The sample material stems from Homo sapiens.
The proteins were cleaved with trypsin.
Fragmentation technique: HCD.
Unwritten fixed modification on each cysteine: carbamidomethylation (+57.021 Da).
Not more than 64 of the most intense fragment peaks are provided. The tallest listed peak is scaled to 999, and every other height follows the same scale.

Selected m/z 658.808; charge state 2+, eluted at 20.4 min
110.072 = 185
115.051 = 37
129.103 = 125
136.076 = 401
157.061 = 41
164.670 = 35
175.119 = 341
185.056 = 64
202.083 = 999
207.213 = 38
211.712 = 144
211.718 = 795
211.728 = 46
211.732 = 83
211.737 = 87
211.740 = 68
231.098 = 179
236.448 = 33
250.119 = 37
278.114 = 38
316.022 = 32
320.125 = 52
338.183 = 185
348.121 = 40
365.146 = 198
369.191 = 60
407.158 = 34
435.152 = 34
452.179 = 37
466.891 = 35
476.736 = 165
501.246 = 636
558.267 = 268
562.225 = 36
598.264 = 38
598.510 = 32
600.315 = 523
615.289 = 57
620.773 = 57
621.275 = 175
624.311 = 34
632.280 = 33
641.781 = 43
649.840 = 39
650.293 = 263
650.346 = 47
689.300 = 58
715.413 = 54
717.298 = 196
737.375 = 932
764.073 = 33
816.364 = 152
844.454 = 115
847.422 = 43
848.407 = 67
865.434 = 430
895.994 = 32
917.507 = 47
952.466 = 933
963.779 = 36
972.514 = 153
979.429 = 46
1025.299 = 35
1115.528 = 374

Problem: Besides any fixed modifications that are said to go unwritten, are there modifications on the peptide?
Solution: No, none to report.

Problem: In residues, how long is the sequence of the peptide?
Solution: Length: 10 residues.

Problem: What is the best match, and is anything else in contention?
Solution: SNYSQHVYYR 0.99

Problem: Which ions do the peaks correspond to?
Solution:
- y1, 175.119
- y2, 338.183
- y3, 501.246
- y4, 600.315
- y5, 737.375
- y5^2, 369.191
- y6, 865.434
- y7, 952.466
- y7^2, 476.736
- y8, 1115.528
- y8^2, 558.267
- y9^2, 615.289
- b2, 202.083
- b3, 365.146
- b4, 452.179
- b6, 717.298
- b7, 816.364
- b8, 979.429
- y6-17, 848.407
- b2-17, 185.056
- b3-17, 348.121
- b4-17, 435.152
- b5-18, 562.225
- a6, 689.300
- precursor-17^2, 650.293
- int. NY-28, 250.119
- int. NY, 278.114
- imm H, 110.072
- imm Y, 136.076

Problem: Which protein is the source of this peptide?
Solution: Zinc finger protein Rlf (RLF, Q13129), residues 1459 to 1468.

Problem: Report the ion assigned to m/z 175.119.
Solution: At m/z 175.119: y1, corresponding to the last residue (R), charge 1+.